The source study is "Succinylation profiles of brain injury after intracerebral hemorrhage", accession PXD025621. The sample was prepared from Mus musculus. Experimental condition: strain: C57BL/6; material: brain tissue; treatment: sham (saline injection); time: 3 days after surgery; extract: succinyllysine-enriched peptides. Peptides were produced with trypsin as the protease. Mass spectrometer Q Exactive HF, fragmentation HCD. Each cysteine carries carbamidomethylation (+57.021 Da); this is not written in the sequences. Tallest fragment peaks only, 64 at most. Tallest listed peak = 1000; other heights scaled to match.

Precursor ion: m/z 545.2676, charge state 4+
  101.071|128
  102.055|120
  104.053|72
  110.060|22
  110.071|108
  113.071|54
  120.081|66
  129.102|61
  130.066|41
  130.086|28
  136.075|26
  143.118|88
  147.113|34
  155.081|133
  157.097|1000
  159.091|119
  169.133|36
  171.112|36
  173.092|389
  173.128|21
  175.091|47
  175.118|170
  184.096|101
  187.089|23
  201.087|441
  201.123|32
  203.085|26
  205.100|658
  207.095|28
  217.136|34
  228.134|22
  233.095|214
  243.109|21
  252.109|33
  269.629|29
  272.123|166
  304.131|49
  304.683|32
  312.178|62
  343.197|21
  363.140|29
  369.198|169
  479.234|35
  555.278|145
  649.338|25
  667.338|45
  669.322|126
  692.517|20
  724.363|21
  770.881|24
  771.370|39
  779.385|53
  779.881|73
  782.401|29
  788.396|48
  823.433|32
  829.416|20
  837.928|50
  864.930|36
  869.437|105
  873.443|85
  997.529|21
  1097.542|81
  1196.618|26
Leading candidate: TMAEAVQNHVK[Succinyl]SLNWGHR (very strong)
Modified residues: succinylation on K11; Chemical formula: C93H144N30O29S; Monoisotopic mass: 2177.0436 Da; Share of listed intensity explained: 69%; Cleavages seen: 16 of 17; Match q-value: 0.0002; Protein match: Thioredoxin reductase 2, mitochondrial (Txnrd2, Q9JLT4); Position in protein: 127-144; Organism: Mus musculus; Measured neutral mass: 2177.041 Da; Residues the ladder does not order: T1-M2
Matched peaks: y1 (175.118); y2 (312.178); y3 (369.198); y4 (555.278); y5 (669.322); y6 (782.401); y7 (869.437); y8 (1097.542); y9 (1196.618); y10^2 (667.338); y11^2 (724.363); y12^2 (788.396); y13^2 (837.928); y14^2 (873.443); b2 (233.095); b3 (304.131); y4-NH3^2 (269.629); y12-H2O^2 (779.385); y12-NH3^2 (779.881); y13-NH3^2 (829.416); y14-NH3^2 (864.930); a2 (205.100); internal AV-CO (143.118); internal AV (171.112); internal AE-CO (173.092); internal SL-CO (173.128); internal MA-CO (175.091); internal AE (201.087); internal SL (201.123); internal MA (203.085); internal VQ (228.134); internal QN (243.109); internal NH (252.109); internal AEA (272.123); internal VQNH (479.234); imm(Q) (101.071); imm(E) (102.055); imm(M) (104.053); imm(H) (110.071); imm(W) (159.091)